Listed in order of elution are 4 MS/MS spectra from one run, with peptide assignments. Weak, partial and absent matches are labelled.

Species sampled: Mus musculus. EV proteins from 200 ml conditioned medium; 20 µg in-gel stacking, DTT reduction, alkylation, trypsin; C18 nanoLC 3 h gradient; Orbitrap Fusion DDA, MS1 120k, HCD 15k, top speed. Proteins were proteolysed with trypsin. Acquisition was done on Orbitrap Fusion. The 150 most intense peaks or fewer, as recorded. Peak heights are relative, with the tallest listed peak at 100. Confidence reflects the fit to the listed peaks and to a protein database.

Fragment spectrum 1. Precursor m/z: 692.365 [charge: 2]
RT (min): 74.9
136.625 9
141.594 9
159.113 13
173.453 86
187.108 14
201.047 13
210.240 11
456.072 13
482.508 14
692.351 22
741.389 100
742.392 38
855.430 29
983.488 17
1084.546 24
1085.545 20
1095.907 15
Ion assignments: y7 741.389 | y8 855.430 | y9 983.488 | y10 1084.546 | b2 187.108 | a2 159.113 | y7 isotope 742.392 | y10 isotope 1085.545
Possible sequences: {"SVLTQNPGPLSDR": "90%"}
Molecular formula: C58H98N18O21
Intensity explained: 57%

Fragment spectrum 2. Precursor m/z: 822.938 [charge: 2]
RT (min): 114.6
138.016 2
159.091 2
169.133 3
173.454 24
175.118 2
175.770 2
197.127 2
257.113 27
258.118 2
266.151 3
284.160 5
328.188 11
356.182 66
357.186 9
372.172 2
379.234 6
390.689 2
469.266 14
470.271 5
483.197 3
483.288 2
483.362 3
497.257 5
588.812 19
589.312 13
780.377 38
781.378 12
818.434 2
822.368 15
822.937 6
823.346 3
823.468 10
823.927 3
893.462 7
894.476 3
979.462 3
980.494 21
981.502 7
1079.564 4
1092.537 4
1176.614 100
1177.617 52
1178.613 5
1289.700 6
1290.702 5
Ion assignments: y1 175.118 | y4 497.257 | y7 780.377 | y7++ 390.689 | y8 893.462 | y9 980.494 | y10 1079.564 | y11 1176.614 | y11++ 588.812 | y12 1289.700 | b2 257.113 | b3 356.182 | b4 469.266 | a3 328.188 | parent++ 822.937 | internal PV-CO 169.133 | internal PV 197.127 | internal PVS-H2O 266.151 | internal PVS 284.160 | b2 isotope 258.118 | b3 isotope 357.186 | b4 isotope 470.271 | y11++ isotope 589.312 | y7 isotope 781.378 | y9 isotope 981.502 | y11 isotope 1177.617 | y11 2nd isotope 1178.613 | y12 isotope 1290.702
Possible sequences: {"[Formyl]-VEVLPVSLPGEHGQR": "90%"}
Molecular formula: C72H117N21O23
Intensity explained: 83%
Source protein: Fibronectin (Fn1, P11276)
Residues: 938-952

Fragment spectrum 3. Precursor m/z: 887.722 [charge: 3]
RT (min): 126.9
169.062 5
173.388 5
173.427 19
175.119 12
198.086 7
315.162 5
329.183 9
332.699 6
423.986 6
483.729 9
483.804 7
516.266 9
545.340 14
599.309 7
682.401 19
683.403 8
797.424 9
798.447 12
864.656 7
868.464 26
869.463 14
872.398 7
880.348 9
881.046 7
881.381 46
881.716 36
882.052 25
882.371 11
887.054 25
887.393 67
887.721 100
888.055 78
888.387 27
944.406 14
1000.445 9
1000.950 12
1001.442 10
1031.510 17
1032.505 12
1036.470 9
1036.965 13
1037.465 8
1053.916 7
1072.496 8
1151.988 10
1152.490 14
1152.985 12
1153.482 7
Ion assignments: y1 175.119 | y5 545.340 | y6 682.401 | y7 797.424 | y8 868.464 | y9++ 516.266 | y16++ 1000.445 | y19++ 1151.988 | y6-H2O++ 332.699 | b2-H2O 169.062 | parent-H2O+++ 881.046 | parent-NH3+++ 881.381 | parent+++ 887.054 | y6 isotope 683.403 | y8 isotope 869.463 | parent-NH3+++ isotope 881.716 | parent-NH3+++ 2nd isotope 882.052 | parent+++ isotope 887.393 | parent+++ 2nd isotope 887.721 | parent+++ 3rd isotope 888.055 | y16++ isotope 1000.950 | y19++ isotope 1152.490 | y19++ 2nd isotope 1152.985 | y19++ 3rd isotope 1153.482
Possible sequences: {"EGGLC[Carboxymethyl]AALKEEC[Carboxymethyl]C[Carboxymethyl]FYADHTGLVR picked at isotope +2": "70%", "EGGLC[Carboxymethyl]AALKEEC[Carboxymethyl]C[Carboxymethyl]FYADHTGIVR picked at isotope +2": "20%"}
Mass alone cannot separate the I and L versions.

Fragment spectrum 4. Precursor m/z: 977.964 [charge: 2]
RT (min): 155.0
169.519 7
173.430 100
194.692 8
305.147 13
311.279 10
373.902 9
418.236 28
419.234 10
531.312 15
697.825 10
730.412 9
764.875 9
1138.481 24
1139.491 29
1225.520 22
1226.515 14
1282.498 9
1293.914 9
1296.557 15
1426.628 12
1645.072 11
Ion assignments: y10 1138.481 | y11 1225.520 | y12 1296.557 | b2 305.147 | b3 418.236 | b4 531.312 | b6 730.412 | y10 isotope 1139.491 | y11 isotope 1226.515
Possible sequences: {"[Formyl]-LYILQASPADAGEYVC[Carboxymethyl]R": "40%"}